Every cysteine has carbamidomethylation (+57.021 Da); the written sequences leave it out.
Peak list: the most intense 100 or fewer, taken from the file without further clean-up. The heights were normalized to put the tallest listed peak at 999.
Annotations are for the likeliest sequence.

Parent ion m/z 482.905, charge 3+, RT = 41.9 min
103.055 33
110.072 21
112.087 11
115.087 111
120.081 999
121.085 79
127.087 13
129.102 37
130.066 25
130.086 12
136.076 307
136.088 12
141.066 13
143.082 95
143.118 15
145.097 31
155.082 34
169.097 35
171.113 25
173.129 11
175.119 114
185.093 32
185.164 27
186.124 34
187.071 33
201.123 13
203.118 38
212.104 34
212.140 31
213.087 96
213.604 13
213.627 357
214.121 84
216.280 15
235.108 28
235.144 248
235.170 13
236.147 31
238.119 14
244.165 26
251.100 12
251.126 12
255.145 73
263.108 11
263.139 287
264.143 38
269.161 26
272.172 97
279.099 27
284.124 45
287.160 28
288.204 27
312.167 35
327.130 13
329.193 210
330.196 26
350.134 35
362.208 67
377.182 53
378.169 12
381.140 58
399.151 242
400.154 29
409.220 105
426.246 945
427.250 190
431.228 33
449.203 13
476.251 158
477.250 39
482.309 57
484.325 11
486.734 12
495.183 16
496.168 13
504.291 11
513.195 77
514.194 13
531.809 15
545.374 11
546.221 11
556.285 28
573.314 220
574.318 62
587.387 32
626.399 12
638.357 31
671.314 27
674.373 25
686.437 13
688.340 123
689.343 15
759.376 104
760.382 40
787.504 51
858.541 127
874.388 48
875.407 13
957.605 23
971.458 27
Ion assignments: 112.087 [immonium R-NH3], 120.081 [immonium F], 121.085 [immonium F 13C], 127.087 [internal PG-CO], 136.076 [immonium Y], 155.082 [internal PG], 175.119 [y1], 185.093 [internal PD-CO], 187.071 [internal DA], 212.104 [internal NP], 213.087 [internal PD], 213.627 [y4(2+)], 235.144 [a2], 236.147 [a2 13C], 255.145 [y2-NH3], 263.139 [b2], 264.143 [b2 13C], 272.172 [y2], 284.124 [internal PDA], 287.160 [y5(2+)], 312.167 [y3-NH3], 327.130 [internal NPD], 329.193 [y3], 330.196 [y3 13C], 362.208 [b3], 377.182 [internal YVN], 399.151 [internal PDAD], 400.154 [internal PDAD 13C], 409.220 [y4-NH3], 426.246 [y4], 427.250 [y4 13C], 476.251 [b4], 477.250 [b4 13C], 546.221 [internal PDADF], 874.388 [b8], 971.458 [y9]
Candidate: VYVNPDADFPGPR
Confidence: near certain
Runners-up: none close
PTMs: none
Calculated monoisotopic mass: 1445.6939 Da
Backbone bonds with an ion: 8 of 12
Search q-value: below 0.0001
Protein: Oxidoreductase (FRAAL5356, Q0REW5)
Location: 104-116
Organism: Frankia alni
Order taken from the database: V1-Y2, P5-D8
Probably mixed in: AAADYVATVLQAKK (3+, m/z 483.61): 143.082 [b2], 587.387 [y5], 787.504 [y7], 858.541 [y8], 957.605 [y9]

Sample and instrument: The analysed material came from Frankia alni ACN14a. Conditions of this sample: strain: ACN14a. Cleavage enzyme: trypsin. Measurements were performed with Q Exactive as the instrument.